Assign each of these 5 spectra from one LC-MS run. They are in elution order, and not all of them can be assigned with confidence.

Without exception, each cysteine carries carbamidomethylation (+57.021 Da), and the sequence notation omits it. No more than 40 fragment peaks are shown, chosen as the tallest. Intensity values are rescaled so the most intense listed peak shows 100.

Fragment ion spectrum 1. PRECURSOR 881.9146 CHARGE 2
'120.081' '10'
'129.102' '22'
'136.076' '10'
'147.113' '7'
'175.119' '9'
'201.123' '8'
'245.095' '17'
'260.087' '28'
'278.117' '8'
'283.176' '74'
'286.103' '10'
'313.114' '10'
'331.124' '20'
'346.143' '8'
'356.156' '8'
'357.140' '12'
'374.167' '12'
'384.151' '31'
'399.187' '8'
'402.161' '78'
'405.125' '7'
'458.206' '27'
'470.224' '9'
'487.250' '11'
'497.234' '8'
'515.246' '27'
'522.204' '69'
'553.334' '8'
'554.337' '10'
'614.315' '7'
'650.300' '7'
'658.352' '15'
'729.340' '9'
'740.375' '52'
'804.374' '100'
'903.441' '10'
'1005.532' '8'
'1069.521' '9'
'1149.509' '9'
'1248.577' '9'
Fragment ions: y2 at 278.117, y4 at 522.204, y5 at 650.300, y7 at 804.374, y8 at 903.441, y10 at 1149.509, y11 at 1248.577, b3 at 260.087, b4 at 331.124, b5 at 402.161, b6 at 515.246, b7 at 614.315, b8 at 729.340, y4-CH4SO at 458.206, y7-CH4SO at 740.375, b4-H2O at 313.114, b5-H2O at 384.151, b6-H2O at 497.234, a5 at 374.167, a6 at 487.250, internal PM[Oxidation] at 245.095, internal PGK at 283.176, internal VDM at 346.143, internal PM[Oxidation]C at 405.125
Putative peptide: SGDAAIVDMVPGKPM[Oxidation]CV, probability 99%
Backbone bonds with an ion: 11 of 16; Stretches of unproven order: S1-D3, P11-G12, P14-M15, C16-V17

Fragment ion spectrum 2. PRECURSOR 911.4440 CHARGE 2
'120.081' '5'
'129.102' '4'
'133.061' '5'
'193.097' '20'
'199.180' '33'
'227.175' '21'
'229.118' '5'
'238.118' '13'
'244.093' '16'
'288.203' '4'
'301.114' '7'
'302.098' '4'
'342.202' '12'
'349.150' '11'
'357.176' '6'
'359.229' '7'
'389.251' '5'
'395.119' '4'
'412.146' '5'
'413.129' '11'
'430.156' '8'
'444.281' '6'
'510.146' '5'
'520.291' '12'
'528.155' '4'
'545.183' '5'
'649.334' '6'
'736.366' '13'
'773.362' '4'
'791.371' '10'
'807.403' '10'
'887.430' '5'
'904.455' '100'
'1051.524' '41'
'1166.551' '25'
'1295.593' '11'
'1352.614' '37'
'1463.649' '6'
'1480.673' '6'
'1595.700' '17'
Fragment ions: y2 at 288.203, y3 at 389.251, y4 at 520.291, y5 at 649.334, y6 at 736.366, y7 at 807.403, y8 at 904.455, y9 at 1051.524, y10 at 1166.551, y11 at 1295.593, y12 at 1352.614, y13 at 1480.673, y14 at 1595.700, b2 at 227.175, b3 at 342.202, y8-NH3 at 887.430, y13-NH3 at 1463.649, a2 at 199.180, internal LD at 229.118, internal DQ at 244.093, internal DQG at 301.114, internal GED at 302.098, internal LDQ at 357.176, internal DQGE at 430.156, imm. F at 120.081
Putative peptide: ILDQGEDFPASEMTRI, probability 99%
Backbone bonds with an ion: 13 of 15; Protein's organism: Homo sapiens; Stretches of unproven order: R15-I16

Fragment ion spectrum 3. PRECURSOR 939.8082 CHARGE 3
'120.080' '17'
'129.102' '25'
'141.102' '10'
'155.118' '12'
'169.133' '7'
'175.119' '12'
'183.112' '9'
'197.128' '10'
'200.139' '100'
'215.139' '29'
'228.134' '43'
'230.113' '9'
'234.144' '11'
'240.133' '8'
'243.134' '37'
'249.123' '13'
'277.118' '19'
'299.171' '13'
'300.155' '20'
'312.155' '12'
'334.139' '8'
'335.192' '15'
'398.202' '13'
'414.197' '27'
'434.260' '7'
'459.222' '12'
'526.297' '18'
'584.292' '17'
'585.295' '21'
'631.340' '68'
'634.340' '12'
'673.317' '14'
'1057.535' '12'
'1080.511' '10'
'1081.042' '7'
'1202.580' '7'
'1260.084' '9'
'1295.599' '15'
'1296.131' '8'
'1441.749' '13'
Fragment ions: y2 at 234.144, y6 at 631.340, b2 at 228.134, b3 at 299.171, b4 at 414.197, a2 at 200.139, internal IAD at 300.155, internal PATQ at 398.202, internal SENK at 459.222, internal PATQK at 526.297
Putative peptide: NIADLMTQAGVEELESENKIPATQKS selected as M+1, probability 55%

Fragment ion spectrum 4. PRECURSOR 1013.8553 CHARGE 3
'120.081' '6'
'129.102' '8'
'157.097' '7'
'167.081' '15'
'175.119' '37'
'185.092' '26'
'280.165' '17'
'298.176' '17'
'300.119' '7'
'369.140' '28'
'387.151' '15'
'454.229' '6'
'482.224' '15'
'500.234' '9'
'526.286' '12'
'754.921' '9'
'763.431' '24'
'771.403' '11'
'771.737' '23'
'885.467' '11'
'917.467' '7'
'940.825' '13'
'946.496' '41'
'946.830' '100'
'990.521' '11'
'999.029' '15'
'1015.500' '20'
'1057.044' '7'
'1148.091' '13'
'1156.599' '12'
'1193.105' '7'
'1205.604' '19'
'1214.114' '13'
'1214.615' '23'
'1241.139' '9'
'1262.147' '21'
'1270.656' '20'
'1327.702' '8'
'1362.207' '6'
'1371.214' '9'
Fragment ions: y1 at 175.119, y12 2+ at 763.431, y14 2+ at 885.467, y16 2+ at 999.029, y19 2+ at 1156.599, y20 2+ at 1214.114, y21 2+ at 1270.656, y24 3+ at 946.496, b3 at 300.119, b4 at 387.151, b5 at 500.234, y12-NH3 2+ at 754.921, y16-NH3 2+ at 990.521, y19-NH3 2+ at 1148.091, y20-NH3 2+ at 1205.604, y21-NH3 2+ at 1262.147, y23-NH3 2+ at 1362.207, b4-H2O at 369.140, b5-H2O at 482.224, internal PS-CO at 157.097, internal PS-H2O at 167.081, internal PS at 185.092, internal PSI-H2O at 280.165, internal PSI at 298.176, internal PSILD at 526.286, y24 3+ iso1 at 946.830, y20 2+ iso1 at 1214.615
Putative peptide: SDPSILDSLDLNEDEREVLINNINRR, probability 90%
Backbone bonds with an ion: 10 of 25; Protein's organism: Homo sapiens; Stretches of unproven order: S1-D2, S8-D10, L11-N12, E13-D14, E15-R25

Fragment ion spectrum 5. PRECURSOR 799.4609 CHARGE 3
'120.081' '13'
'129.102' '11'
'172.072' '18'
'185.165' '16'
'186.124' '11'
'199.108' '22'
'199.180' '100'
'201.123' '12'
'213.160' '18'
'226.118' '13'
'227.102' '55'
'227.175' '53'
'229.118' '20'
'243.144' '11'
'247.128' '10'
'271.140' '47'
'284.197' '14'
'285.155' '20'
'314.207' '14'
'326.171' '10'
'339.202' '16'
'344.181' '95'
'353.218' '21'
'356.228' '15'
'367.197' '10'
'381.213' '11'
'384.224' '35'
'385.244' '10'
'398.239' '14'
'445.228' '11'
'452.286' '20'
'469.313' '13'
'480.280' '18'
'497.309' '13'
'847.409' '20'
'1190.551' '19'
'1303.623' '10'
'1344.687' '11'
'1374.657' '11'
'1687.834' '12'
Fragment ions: y2 at 247.128, y3 at 344.181, y4 at 445.228, b2 at 227.175, b3 at 284.197, b4 at 398.239, b5 at 497.309, y2-H2O at 229.118, y3-H2O at 326.171, b4-NH3 at 381.213, b5-NH3 at 480.280, a2 at 199.180, a5 at 469.313, internal GN at 172.072, internal VL-CO at 185.165, internal GK at 186.124, internal TP at 199.108, internal VT at 201.123, internal VL at 213.160, internal PE at 227.102, internal GNV at 271.140, internal LGN at 285.155, internal LVT at 314.207, internal LGNV at 384.224, internal TVLA at 385.244, imm. F at 120.081
Putative peptide: LLGNVLVTVLAIHFGKEFTPEV, probability 90%
Backbone bonds with an ion: 7 of 21; Stretches of unproven order: L6-F18, E21-V22

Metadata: Sample species: Homo sapiens. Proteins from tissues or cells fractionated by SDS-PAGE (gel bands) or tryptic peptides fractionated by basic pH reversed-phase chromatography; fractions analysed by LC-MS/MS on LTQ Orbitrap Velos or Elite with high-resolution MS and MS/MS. Experimental condition: clinical group: histologically normal; time: fetal; material: liver; extract: basic reversed-phase peptide fractionation; method: basic reversed-phase fractionation, LTQ Orbitrap Elite; fraction: 07. Acquired with HCD fragmentation.